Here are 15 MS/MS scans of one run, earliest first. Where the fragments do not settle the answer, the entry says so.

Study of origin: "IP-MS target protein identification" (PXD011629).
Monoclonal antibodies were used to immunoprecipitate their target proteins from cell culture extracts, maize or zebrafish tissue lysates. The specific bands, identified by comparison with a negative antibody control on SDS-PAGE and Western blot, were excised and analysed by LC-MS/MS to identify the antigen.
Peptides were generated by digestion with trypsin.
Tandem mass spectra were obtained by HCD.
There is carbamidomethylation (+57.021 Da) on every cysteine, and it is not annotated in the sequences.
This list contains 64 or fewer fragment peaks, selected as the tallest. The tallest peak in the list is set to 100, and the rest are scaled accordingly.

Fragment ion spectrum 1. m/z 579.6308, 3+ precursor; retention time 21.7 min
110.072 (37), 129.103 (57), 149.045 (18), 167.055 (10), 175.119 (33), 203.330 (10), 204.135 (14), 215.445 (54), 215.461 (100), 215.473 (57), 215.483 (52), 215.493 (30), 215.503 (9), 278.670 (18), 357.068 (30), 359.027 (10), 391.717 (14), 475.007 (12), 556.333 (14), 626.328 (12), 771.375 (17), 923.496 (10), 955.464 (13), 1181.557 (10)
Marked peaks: 175.119 is y1 | 556.333 is y5 | 278.670 is y5++ | 391.717 is y7++ | 771.375 is b8 | 955.464 is b10 | 1181.557 is b12
Peptide call: RVENAGGSPSPEPAGRR, good
PTMs: none
Error: -0.5 ppm
Taxon: Homo sapiens
Residues the ladder does not order: R1-S8, P9-S10, P11-E12, P13-R16

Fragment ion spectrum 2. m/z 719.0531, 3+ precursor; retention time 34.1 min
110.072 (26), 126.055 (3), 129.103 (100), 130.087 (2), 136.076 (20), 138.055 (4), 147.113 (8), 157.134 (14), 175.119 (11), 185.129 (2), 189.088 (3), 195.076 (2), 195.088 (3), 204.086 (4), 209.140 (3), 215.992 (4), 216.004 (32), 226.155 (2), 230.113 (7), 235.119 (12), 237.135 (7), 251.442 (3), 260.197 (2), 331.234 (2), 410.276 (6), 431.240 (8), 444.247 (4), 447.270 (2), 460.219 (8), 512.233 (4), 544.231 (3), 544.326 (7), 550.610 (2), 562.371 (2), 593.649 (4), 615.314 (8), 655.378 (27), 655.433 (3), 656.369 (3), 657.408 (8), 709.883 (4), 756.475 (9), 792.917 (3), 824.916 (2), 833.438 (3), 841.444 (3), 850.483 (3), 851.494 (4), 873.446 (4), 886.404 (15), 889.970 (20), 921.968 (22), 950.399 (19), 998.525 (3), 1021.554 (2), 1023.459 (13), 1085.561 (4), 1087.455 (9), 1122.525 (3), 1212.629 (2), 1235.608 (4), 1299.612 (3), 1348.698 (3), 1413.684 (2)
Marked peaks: 175.119 is y1 | 950.399 is y8 | 1087.455 is y9 | 544.231 is y9++ | 1299.612 is y11 | 824.916 is y14++ | 873.446 is y15++ | 921.968 is y16++ | 185.129 is b2 | 410.276 is b4 | 886.404 is y8-CH4SO | 1023.459 is y9-CH4SO | 512.233 is y9-CH4SO++ | 1122.525 is y10-CH4SO | 1235.608 is y11-CH4SO | 1348.698 is y12-CH4SO | 792.917 is y14-CH4SO++ | 841.444 is y15-CH4SO++ | 889.970 is y16-CH4SO++ | 157.134 is a2 | 431.240 is internal PPHV | 447.270 is internal PHVI | 544.326 is internal PPHVI | 657.408 is internal PPHVIL | 110.072 is Imm-H
Peptide call: ALKPPHVILVHGEQNEM[+15.9949]AR, good
PTMs: oxidation on M17
Error: +0.3 ppm
Residues the ladder does not order: A1-L2, H6-I8, L9-V10, G12-A18

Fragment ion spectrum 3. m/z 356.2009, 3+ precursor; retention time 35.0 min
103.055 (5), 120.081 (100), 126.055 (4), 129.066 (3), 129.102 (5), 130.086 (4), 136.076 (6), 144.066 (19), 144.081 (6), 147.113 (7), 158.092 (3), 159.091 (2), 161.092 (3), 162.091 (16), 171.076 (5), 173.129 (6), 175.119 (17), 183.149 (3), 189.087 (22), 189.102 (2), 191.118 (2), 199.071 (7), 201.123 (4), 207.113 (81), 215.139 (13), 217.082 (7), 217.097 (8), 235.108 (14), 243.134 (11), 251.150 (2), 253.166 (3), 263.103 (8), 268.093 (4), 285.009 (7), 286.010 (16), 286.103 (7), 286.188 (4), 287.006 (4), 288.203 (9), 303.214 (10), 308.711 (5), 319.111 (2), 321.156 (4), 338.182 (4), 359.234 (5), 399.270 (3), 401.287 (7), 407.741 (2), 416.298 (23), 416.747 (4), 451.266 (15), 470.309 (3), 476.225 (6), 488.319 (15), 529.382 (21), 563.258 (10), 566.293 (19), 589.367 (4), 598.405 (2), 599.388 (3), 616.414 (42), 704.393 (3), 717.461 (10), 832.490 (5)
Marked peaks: 147.113 is y1 | 303.214 is y2 | 416.298 is y3 | 529.382 is y4 | 616.414 is y5 | 308.711 is y5++ | 717.461 is y6 | 359.234 is y6++ | 832.490 is y7 | 416.747 is y7++ | 235.108 is b2 | 129.102 is y1-H2O | 130.086 is y1-NH3 | 286.188 is y2-NH3 | 399.270 is y3-NH3 | 598.405 is y5-H2O | 599.388 is y5-NH3 | 407.741 is y7-H2O++ | 217.097 is b2-H2O | 207.113 is a2 | 161.092 is internal TS-CO | 171.076 is internal TS-H2O | 173.129 is internal SL-CO | 189.087 is internal TS | 199.071 is internal DT-H2O | 201.123 is internal SL | 217.082 is internal DT | 263.103 is internal FD | 470.309 is internal SLIR | 120.081 is Imm-F
Peptide call: SFDTSLIRK, firm
PTMs: none
Error: -0.9 ppm
Taxon: Homo sapiens
Residues the ladder does not order: S1-F2

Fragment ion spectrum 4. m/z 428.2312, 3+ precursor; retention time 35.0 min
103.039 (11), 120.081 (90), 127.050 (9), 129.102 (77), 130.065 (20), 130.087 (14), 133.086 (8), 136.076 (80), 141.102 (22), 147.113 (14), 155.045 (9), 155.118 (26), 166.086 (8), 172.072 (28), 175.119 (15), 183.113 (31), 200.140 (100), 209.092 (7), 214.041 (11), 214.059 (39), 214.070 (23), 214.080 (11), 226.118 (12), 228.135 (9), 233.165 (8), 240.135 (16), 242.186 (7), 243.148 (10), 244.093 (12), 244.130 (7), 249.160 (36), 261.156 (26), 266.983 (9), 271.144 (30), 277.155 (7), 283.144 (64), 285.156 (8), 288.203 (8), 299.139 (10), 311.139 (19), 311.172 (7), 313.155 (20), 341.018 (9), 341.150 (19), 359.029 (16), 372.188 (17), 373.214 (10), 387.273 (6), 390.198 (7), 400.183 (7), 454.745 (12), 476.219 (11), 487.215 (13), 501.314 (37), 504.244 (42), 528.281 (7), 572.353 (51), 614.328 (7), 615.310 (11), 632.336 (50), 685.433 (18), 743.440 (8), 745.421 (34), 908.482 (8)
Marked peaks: 147.113 is y1 | 261.156 is y2 | 390.198 is y3 | 504.244 is y4 | 632.336 is y5 | 745.421 is y6 | 373.214 is y6++ | 908.482 is y7 | 454.745 is y7++ | 528.281 is y8++ | 228.135 is b2 | 129.102 is y1-H2O | 130.087 is y1-NH3 | 243.148 is y2-H2O | 244.130 is y2-NH3 | 372.188 is y3-H2O | 487.215 is y4-NH3 | 614.328 is y5-H2O | 615.310 is y5-NH3 | 200.140 is a2 | 242.186 is internal IK | 244.093 is internal NE | 249.160 is internal YI-CO | 277.155 is internal YI | 283.144 is internal FY-CO | 311.139 is internal FY | 120.081 is Imm-F | 136.076 is Imm-Y
Peptide call: NIFYIKNENK, firm
PTMs: none
Error: +0.0 ppm
Taxon: Homo sapiens
Residues the ladder does not order: N1-I2
Probable second peptide in the scan: GNLANVIR/2 at m/z 428.75, with 172.072 is b2 | 175.119 is y1 | 285.156 is b3 | 288.203 is y2 | 387.273 is y3 | 501.314 is y4 | 572.353 is y5 | 685.433 is y6

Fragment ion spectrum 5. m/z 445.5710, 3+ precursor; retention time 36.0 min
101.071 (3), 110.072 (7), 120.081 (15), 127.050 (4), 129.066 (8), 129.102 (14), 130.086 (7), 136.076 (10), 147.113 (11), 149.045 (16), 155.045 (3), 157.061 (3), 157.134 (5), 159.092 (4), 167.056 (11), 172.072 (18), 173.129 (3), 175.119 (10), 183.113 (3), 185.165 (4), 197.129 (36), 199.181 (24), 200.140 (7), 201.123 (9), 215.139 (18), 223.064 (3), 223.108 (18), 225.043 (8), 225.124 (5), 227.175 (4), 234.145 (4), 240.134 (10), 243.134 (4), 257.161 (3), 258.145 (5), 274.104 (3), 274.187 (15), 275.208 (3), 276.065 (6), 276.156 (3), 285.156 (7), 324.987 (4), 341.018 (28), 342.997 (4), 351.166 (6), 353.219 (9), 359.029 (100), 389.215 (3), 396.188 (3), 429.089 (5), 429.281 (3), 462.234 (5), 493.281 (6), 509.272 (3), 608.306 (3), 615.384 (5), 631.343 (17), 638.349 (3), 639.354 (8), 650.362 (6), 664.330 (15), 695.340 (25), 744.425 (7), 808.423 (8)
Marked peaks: 147.113 is y1 | 275.208 is y2 | 493.281 is y4 | 608.306 is y5 | 695.340 is y6 | 808.423 is y7 | 243.134 is b2 | 129.102 is y1-H2O | 130.086 is y1-NH3 | 429.281 is y4-CH4SO | 631.343 is y6-CH4SO | 744.425 is y7-CH4SO | 225.124 is b2-H2O | 396.188 is b4-H2O | 509.272 is b5-H2O | 215.139 is a2
Peptide call: EIGNIISDAM[+15.9949]KK, firm
PTMs: oxidation on M10
Error: +0.0 ppm
Taxon: Homo sapiens
Residues the ladder does not order: E1-I2, G3-I5, A9-M10

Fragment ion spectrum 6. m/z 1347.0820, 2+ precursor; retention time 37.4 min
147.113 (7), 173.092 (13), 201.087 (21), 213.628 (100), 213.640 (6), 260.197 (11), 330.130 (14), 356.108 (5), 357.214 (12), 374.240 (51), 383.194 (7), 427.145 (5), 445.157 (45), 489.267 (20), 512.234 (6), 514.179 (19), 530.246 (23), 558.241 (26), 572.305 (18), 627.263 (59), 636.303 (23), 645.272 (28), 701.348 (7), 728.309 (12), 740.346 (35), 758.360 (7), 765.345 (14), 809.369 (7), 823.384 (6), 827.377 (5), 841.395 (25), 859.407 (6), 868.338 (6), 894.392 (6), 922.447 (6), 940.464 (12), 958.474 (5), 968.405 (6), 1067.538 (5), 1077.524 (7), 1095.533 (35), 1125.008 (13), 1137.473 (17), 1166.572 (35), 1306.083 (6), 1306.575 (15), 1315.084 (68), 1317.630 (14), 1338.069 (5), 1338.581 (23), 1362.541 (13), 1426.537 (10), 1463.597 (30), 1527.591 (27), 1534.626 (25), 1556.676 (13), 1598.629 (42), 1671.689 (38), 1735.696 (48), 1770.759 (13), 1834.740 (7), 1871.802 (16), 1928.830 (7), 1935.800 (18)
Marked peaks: 147.113 is y1 | 260.197 is y2 | 374.240 is y3 | 489.267 is y4 | 636.303 is y5 | 765.345 is y6 | 894.392 is y7 | 1137.473 is y9 | 1426.537 is y11 | 1527.591 is y12 | 1598.629 is y13 | 1735.696 is y14 | 868.338 is y14++ | 1834.740 is y15 | 1935.800 is y16 | 968.405 is y16++ | 1125.008 is y19++ | 201.087 is b2 | 330.130 is b3 | 445.157 is b4 | 558.241 is b5 | 645.272 is b6 | 758.360 is b7 | 859.407 is b8 | 958.474 is b9 | 1095.533 is b10 | 1166.572 is b11 | 1556.676 is b14 | 1928.830 is b17 | 357.214 is y3-NH3 | 572.305 is y5-CH4SO | 701.348 is y6-CH4SO | 1362.541 is y11-CH4SO | 1463.597 is y12-CH4SO | 1534.626 is y13-CH4SO | 1671.689 is y14-CH4SO | 1770.759 is y15-CH4SO | 1871.802 is y16-CH4SO | 427.145 is b4-H2O | 627.263 is b6-H2O | 740.346 is b7-H2O | 841.395 is b8-H2O | 940.464 is b9-H2O | 1077.524 is b10-H2O | 173.092 is a2 | 530.246 is a5 | 1067.538 is a10 | 1315.084 is precursor-CH4SO++ | 1338.069 is precursor-H2O++ | 1338.581 is precursor-NH3++
Peptide call: AEEDLSITVHATCENEEEM[+15.9949]DNLK, firm
PTMs: oxidation on M19
Error: +0.5 ppm
Taxon: Homo sapiens
Residues the ladder does not order: A1-E2, C13-E14, N15-E16

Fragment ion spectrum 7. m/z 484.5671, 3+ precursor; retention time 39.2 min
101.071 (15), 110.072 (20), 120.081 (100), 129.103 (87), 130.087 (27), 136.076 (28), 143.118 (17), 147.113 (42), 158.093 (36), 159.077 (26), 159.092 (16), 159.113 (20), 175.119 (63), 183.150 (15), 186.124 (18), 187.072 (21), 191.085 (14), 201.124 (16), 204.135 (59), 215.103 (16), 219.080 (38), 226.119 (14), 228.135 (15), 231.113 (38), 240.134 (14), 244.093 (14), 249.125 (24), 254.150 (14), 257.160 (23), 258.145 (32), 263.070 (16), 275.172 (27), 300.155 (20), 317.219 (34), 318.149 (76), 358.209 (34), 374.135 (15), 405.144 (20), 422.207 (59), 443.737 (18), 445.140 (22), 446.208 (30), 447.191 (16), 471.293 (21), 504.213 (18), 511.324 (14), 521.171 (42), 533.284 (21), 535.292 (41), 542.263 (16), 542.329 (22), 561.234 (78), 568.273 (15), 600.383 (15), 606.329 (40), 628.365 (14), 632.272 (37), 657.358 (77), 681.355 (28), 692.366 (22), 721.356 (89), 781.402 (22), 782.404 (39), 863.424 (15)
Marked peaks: 147.113 is y1 | 275.172 is y2 | 422.207 is y3 | 535.292 is y4 | 606.329 is y5 | 721.356 is y6 | 219.080 is b2 | 318.149 is b3 | 446.208 is b4 | 561.234 is b5 | 632.272 is b6 | 129.103 is y1-H2O | 130.087 is y1-NH3 | 257.160 is y2-H2O | 258.145 is y2-NH3 | 358.209 is y3-CH4SO | 471.293 is y4-CH4SO | 542.329 is y5-CH4SO | 657.358 is y6-CH4SO | 254.150 is b3-CH4SO | 568.273 is b6-CH4SO | 191.085 is a2 | 300.155 is internal DAL | 447.191 is internal DALM[+15.9949] | 101.071 is Imm-Q
Peptide call: M[+15.9949]AVQDAVDALM[+15.9949]QK, firm
PTMs: oxidation on M1 and oxidation on M11
Error: -0.1 ppm
Taxon: Homo sapiens
Residues the ladder does not order: M1-A2

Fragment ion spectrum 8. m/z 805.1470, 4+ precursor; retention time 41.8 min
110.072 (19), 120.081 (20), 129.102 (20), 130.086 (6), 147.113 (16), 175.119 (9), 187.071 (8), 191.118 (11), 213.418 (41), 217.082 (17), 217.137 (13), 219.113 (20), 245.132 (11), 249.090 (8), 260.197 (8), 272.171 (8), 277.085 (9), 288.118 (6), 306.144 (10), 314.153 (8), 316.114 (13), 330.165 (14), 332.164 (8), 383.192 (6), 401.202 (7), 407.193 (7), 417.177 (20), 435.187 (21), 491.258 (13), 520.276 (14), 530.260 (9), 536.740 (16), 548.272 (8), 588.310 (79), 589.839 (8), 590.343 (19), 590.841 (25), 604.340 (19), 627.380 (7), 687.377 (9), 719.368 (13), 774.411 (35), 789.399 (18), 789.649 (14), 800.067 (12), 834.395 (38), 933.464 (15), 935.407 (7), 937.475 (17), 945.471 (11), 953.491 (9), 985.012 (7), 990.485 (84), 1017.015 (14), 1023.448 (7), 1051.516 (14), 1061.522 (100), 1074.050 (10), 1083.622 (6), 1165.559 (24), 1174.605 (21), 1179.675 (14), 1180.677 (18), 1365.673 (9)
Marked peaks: 147.113 is y1 | 260.197 is y2 | 1017.015 is y18++ | 277.085 is b2 | 935.407 is b9 | 536.740 is b10++ | 933.464 is b17++ | 129.102 is y1-H2O | 130.086 is y1-NH3 | 985.012 is y18-CH4SO++ | 249.090 is a2 | 110.072 is Imm-H
Peptide call: M[+15.9949]ESGKEASVHIQLEGRPSILEM[+15.9949]DETSALK, good
PTMs: oxidation on M1 and oxidation on M22
Error: -1.7 ppm
Taxon: Homo sapiens
Residues the ladder does not order: M1-E2, S3-V9, Q12-P17, S18-A27

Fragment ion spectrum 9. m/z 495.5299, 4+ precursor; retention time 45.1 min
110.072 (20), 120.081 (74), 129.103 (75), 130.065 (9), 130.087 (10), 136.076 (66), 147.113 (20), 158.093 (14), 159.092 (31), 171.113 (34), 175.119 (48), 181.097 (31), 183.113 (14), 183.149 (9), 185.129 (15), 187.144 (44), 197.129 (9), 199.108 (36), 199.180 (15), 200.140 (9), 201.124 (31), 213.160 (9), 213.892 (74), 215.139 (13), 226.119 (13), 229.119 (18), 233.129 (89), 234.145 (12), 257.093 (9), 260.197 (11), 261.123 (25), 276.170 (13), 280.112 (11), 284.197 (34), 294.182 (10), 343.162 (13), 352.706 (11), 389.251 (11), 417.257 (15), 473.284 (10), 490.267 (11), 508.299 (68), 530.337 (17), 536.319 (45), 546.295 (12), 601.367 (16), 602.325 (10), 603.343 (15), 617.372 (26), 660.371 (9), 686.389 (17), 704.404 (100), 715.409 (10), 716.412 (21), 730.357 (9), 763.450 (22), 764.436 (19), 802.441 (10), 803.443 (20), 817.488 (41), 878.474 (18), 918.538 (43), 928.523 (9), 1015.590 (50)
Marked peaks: 175.119 is y1 | 417.257 is y3 | 530.337 is y4 | 617.372 is y5 | 817.488 is y7 | 918.538 is y8 | 1015.590 is y9 | 508.299 is y9++ | 276.170 is b2 | 490.267 is b4 | 603.343 is b5 | 704.404 is b6 | 352.706 is b6++ | 602.325 is b16+++ | 158.093 is y1-NH3 | 686.389 is b6-H2O | 660.371 is precursor+++ | 120.081 is Imm-F | 136.076 is Imm-Y
Peptide call: FKVDLTPYPTISSINKR, firm
PTMs: none
Error: +0.9 ppm
Taxon: Homo sapiens
Residues the ladder does not order: F1-K2, V3-D4, P7-Y8, I11-S12, N15-K16

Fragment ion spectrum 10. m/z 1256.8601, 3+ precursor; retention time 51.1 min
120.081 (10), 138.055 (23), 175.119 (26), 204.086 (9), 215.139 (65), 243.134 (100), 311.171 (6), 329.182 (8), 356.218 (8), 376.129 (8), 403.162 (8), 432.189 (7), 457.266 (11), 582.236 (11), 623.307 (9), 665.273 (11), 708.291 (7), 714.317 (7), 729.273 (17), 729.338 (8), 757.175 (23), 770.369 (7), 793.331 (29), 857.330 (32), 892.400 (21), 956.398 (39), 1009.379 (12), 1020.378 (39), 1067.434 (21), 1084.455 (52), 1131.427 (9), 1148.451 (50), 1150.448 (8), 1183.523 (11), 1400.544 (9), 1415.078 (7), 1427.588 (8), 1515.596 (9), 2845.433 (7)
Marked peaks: 175.119 is y1 | 582.236 is y4 | 729.273 is y5 | 857.330 is y6 | 1148.451 is y8 | 243.134 is b2 | 356.218 is b3 | 457.266 is b4 | 665.273 is y5-CH4SO | 793.331 is y6-CH4SO | 956.398 is y7-CH4SO | 1084.455 is y8-CH4SO | 1131.427 is y8-NH3 | 1183.523 is y9-CH4SO | 1427.588 is y11-CH4SO | 714.317 is b6-NH3 | 215.139 is a2 | 311.171 is internal ITN-H2O | 329.182 is internal ITN | 376.129 is internal TNC | 708.291 is internal PQHTED | 120.081 is Imm-F
Peptide call: LEITNCFPFPQHTEDDADFDEVQYQM[+15.9949]EMM[+15.9949]R, tentative; or LEITNCFPFPQHTEDDADFDEVQYQM[+15.9949]EM[+15.9949]MR, speculative; or LEITNCFPFPQHTEDDADFDEVQYQMEM[+15.9949]M[+15.9949]R, speculative
These differ only in where the modification sits.

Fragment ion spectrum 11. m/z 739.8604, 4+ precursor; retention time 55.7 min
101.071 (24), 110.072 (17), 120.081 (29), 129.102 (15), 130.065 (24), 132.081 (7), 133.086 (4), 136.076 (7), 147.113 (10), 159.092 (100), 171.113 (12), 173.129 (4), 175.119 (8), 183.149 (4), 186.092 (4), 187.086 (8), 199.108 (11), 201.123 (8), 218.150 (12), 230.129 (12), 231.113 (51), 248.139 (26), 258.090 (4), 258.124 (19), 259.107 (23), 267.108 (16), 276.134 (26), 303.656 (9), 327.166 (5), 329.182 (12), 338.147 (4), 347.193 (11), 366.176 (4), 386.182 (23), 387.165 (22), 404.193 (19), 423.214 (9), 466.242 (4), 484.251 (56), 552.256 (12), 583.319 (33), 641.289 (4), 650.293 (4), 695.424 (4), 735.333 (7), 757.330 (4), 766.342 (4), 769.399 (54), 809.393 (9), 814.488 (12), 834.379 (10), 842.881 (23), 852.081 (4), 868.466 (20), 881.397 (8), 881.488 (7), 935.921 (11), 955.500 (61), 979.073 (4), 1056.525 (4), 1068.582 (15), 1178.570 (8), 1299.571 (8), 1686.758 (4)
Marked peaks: 147.113 is y1 | 218.150 is y2 | 347.193 is y3 | 484.251 is y4 | 583.319 is y5 | 769.399 is y6 | 868.466 is y7 | 955.500 is y8 | 1068.582 is y9 | 1056.525 is y17++ | 276.134 is b2 | 404.193 is b3 | 129.102 is y1-H2O | 201.123 is y2-NH3 | 329.182 is y3-H2O | 466.242 is y4-H2O | 258.124 is b2-H2O | 259.107 is b2-NH3 | 386.182 is b3-H2O | 387.165 is b3-NH3 | 842.881 is b14-H2O++ | 935.921 is b15-H2O++ | 101.071 is a1 | 248.139 is a2 | 171.113 is internal PT-CO | 199.108 is internal PT | 267.108 is internal HE | 327.166 is internal QPT | 338.147 is internal HEA | 366.176 is internal VHE | 423.214 is internal WVH | 552.256 is internal WVHE | 110.072 is Imm-H | 120.081 is Imm-F | 159.092 is Imm-W
Peptide call: QFQPTQDNVEREETWLSVWVHEAK, firm
PTMs: none
Error: -0.9 ppm
Taxon: Homo sapiens
Residues the ladder does not order: Q1-F2, P4-D7, N8-W15

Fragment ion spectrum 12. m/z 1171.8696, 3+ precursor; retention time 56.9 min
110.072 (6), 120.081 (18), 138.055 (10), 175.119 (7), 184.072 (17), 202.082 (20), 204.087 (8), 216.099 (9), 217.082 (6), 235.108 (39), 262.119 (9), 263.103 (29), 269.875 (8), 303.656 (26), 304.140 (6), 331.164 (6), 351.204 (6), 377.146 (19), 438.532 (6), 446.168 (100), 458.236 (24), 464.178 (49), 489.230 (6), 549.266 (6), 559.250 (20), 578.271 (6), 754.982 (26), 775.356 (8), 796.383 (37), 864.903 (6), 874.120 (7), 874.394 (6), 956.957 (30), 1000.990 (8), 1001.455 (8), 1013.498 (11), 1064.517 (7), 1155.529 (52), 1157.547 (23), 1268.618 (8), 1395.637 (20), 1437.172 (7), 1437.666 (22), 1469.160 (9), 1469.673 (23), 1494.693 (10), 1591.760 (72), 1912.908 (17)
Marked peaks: 175.119 is y1 | 458.236 is y4 | 775.356 is y7 | 1001.455 is y9 | 1155.529 is y11 | 578.271 is y11++ | 1268.618 is y12 | 1591.760 is y15 | 796.383 is y15++ | 1912.908 is y18 | 956.957 is y18++ | 1013.498 is y19++ | 1395.637 is y26++ | 1469.160 is y27++ | 263.103 is b2 | 377.146 is b3 | 464.178 is b4 | 1437.172 is y27-CH4SO++ | 446.168 is b4-H2O | 559.250 is b5-H2O | 235.108 is a2 | 184.072 is internal NS-H2O | 202.082 is internal NS | 217.082 is internal ES | 262.119 is internal FN | 110.072 is Imm-H | 120.081 is Imm-F | 1437.666 is y27-CH4SO++ iso1 | 1469.673 is y27++ iso1
Peptide call: DFNSIFSDM[+15.9949]GAWTLPSHPPELPGPESETPGER, firm
PTMs: oxidation on M9
Error: +1.1 ppm
Taxon: Homo sapiens
Residues the ladder does not order: D1-F2, S7-T13, P15-H17, P18-E20, P22-G23, P24-E25, S26-T28, P29-E31

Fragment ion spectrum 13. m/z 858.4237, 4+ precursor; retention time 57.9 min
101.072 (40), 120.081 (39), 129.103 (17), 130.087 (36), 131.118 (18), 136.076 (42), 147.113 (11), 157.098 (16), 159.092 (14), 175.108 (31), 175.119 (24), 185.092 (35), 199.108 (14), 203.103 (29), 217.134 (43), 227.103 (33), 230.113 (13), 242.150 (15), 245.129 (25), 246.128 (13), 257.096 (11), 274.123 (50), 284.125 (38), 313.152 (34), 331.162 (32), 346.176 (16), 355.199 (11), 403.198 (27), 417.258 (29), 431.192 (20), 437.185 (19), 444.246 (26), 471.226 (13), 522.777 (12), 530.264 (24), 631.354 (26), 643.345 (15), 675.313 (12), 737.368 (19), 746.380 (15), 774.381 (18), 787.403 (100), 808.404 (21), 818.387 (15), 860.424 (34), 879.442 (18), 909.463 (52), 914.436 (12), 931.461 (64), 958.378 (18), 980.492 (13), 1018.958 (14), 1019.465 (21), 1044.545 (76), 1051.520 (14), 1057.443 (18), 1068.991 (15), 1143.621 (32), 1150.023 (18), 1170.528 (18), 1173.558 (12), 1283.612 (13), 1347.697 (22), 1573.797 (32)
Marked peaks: 175.119 is y1 | 417.258 is y3 | 631.354 is y5 | 746.380 is y6 | 860.424 is y7 | 931.461 is y8 | 1044.545 is y9 | 522.777 is y9++ | 1143.621 is y10 | 1347.697 is y12 | 1573.797 is y14 | 787.403 is y14++ | 909.463 is y16++ | 203.103 is b2 | 331.162 is b3 | 444.246 is b4 | 914.436 is y8-NH3 | 185.092 is b2-H2O | 313.152 is b3-H2O | 175.108 is a2 | 199.108 is internal PE-CO | 217.134 is internal PF-CO | 227.103 is internal PE | 230.113 is internal TQ | 242.150 is internal QL | 245.129 is internal PF | 284.125 is internal PEG | 431.192 is internal FPEG | 471.226 is internal PFPE | 530.264 is internal PEGFV | 643.345 is internal PEGFVI | 675.313 is internal PFPEGF | 101.072 is Imm-Q | 120.081 is Imm-F
Peptide call: TTQLIEM[+15.9949]LHADMNVPFPEGFVIANDVDNKR, tentative; or TTQLIEMLHADM[+15.9949]NVPFPEGFVIANDVDNKR, tentative
These differ only in where the modification sits.
Taxon: Homo sapiens

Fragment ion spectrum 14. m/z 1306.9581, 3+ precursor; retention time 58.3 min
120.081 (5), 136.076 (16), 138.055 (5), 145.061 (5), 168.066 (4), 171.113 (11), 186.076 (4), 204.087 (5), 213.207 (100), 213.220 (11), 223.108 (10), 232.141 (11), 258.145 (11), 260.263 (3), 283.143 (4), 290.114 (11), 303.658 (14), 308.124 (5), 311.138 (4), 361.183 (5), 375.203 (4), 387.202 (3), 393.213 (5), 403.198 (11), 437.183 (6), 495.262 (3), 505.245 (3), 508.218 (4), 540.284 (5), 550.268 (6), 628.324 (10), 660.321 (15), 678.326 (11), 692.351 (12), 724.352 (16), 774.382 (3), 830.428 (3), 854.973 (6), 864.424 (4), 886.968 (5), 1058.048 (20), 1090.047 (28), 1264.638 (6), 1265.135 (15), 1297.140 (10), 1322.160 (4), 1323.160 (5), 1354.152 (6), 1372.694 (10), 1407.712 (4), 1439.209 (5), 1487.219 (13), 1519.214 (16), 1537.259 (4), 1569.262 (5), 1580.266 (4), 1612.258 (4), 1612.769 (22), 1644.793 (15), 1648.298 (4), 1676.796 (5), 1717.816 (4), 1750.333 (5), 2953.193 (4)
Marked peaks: 232.141 is y2 | 361.183 is y3 | 660.321 is y11++ | 724.352 is y13++ | 830.428 is y15++ | 886.968 is y16++ | 1090.047 is y20++ | 1354.152 is y25++ | 1439.209 is y27++ | 1519.214 is y28++ | 1612.258 is y30++ | 171.113 is b2 | 258.145 is b3 | 628.324 is y5-H2O | 692.351 is y13-CH4SO++ | 854.973 is y16-CH4SO++ | 1058.048 is y20-CH4SO++ | 1322.160 is y25-CH4SO++ | 1487.219 is y28-CH4SO++ | 1580.266 is y30-CH4SO++ | 403.198 is b4-H2O | 550.268 is b5-H2O | 678.326 is b7-H2O | 864.424 is b9-H2O | 290.114 is internal GSY-H2O | 308.124 is internal GSY | 120.081 is Imm-F | 136.076 is Imm-Y
Peptide call: LGSYFGASVCAVDLNADGFSDLLVGAPM[+15.9949]QSTIREEGR, good
PTMs: oxidation on M28
Error: -1.0 ppm
Taxon: Homo sapiens
Residues the ladder does not order: L1-G2, Y4-A7, S8-V9, A11-V12, D13-D17, G18-D21, L23-V24, G25-A26, P27-E34, G36-R37

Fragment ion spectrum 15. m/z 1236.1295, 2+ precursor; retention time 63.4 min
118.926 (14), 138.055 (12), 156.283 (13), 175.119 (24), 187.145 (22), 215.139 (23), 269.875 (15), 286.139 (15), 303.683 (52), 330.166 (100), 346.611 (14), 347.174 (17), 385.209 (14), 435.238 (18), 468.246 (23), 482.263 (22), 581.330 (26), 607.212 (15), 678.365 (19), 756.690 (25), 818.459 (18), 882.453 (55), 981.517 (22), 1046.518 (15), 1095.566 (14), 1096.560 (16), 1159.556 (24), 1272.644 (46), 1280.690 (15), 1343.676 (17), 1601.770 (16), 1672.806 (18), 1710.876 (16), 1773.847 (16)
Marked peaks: 175.119 is y1 | 435.238 is y3 | 678.365 is y6 | 882.453 is y8 | 1159.556 is y10 | 1272.644 is y11 | 1343.676 is y12 | 1601.770 is y14 | 1672.806 is y15 | 1773.847 is y16 | 215.139 is b2 | 330.166 is b3 | 1095.566 is y10-CH4SO | 482.263 is b5-H2O | 581.330 is b6-H2O | 981.517 is b10-H2O | 187.145 is a2 | 286.139 is internal DIG | 385.209 is internal DIGV
Peptide call: TIDIGVVTAEEALNYGFSGVM[+15.9949]LR, firm
PTMs: oxidation on M21
Error: +1.2 ppm
Taxon: Homo sapiens
Residues the ladder does not order: T1-I2, I4-V7, N14-Y15, G16-F17, S18-V20, M21-L22